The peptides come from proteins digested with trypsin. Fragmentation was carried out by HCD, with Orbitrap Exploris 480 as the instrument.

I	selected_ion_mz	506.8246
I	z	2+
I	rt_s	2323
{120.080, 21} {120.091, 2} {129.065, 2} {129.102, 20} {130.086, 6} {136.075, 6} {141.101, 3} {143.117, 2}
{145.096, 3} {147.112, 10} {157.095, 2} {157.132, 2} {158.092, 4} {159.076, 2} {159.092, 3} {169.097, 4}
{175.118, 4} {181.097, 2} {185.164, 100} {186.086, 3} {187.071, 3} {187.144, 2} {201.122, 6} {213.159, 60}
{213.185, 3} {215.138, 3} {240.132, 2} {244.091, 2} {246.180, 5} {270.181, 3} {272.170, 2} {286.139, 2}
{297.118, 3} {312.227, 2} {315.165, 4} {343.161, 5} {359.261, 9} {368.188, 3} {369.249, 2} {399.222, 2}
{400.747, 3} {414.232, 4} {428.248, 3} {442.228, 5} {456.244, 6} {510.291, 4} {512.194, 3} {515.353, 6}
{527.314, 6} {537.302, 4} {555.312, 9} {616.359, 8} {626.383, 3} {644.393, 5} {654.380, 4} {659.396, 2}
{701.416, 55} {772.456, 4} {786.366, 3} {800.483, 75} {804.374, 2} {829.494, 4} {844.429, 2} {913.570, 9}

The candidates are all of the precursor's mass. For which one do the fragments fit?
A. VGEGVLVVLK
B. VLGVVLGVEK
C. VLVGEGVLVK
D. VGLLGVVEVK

Option C.

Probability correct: 99%
Annotation: [(185.164, "a2"), (800.483, "y8"), (213.159, "b2"), (701.416, "y7"), (129.102, "y1-H2O"), (147.112, "y1"), (913.570, "y9"), (555.312, "b6"), (359.261, "y3"), (515.353, "y5"), (130.086, "y1-NH3"), (527.314, "a6"), (343.161, "int(VGEG)"), (644.393, "y6"), (246.180, "y2"), (537.302, "b6-H2O"), (654.380, "b7"), (626.383, "y6-H2O"), (270.181, "int(LVG)"), (187.071, "int(GE)"), (400.747, "y8 2+"), (369.249, "b4"), (244.091, "int(GEG)"), (312.227, "b3"), (159.076, "int(GE-CO)"), (399.222, "int(LVGE)"), (157.095, "int(VG)"), (286.139, "int(VGE)")]